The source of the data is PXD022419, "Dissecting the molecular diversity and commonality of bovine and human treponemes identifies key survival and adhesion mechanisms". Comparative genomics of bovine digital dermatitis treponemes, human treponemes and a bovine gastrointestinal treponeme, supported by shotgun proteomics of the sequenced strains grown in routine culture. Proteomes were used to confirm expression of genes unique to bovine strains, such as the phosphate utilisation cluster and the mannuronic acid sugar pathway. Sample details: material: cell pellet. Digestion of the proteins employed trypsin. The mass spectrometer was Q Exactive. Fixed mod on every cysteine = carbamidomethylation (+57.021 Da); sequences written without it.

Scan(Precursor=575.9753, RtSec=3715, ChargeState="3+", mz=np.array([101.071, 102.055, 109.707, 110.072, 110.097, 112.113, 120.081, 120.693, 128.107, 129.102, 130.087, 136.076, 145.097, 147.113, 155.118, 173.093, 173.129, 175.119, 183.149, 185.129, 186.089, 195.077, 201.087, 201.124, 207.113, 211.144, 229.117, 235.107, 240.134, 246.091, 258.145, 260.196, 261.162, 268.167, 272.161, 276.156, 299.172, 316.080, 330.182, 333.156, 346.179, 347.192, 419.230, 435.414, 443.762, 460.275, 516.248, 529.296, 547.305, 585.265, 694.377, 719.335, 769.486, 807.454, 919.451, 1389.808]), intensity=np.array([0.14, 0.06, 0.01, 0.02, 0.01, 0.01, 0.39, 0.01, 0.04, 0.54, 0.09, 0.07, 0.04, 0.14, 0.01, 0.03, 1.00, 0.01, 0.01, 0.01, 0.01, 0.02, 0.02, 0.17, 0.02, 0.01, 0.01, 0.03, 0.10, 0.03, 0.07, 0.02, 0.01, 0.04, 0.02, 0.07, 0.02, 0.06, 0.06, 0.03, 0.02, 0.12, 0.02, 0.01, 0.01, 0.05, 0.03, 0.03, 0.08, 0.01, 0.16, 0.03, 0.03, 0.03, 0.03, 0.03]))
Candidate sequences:
- TVEEKFNAIFSLAEK, 99%
Molecular formula: C79H124N18O25
Precursor error: +3.2 ppm
Share of listed intensity explained: 78%
Bonds covered: 8 of 14
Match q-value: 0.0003
From protein: Methyl-accepting chemotaxis protein (TPE_1516, S6A413)
Precursor neutral mass: 1724.904 Da
Residues the ladder does not order: T1-V2, E3-A8
Identified fragments: 102.055 = immonium E, 120.081 = immonium F, 129.102 = y1-H2O+, 130.087 = y1-NH3+, 147.113 = y1+, 173.093 = int(AE-CO), 173.129 = a2+, 185.129 = int(AI), 186.089 = int(NA), 201.087 = int(AE), 201.124 = b2+, 207.113 = int(FS-CO), 229.117 = int(VE), 235.107 = int(FS), 258.145 = y2-H2O+, 261.162 = int(IF), 272.161 = int(SLA), 276.156 = y2+, 299.172 = int(NAI), 333.156 = int(FNA), 347.192 = y3+, 419.230 = int(AIFS), 460.275 = y4+, 529.296 = y5-H2O+, 547.305 = y5+, 694.377 = y6+, 807.454 = y7+, 919.451 = b8+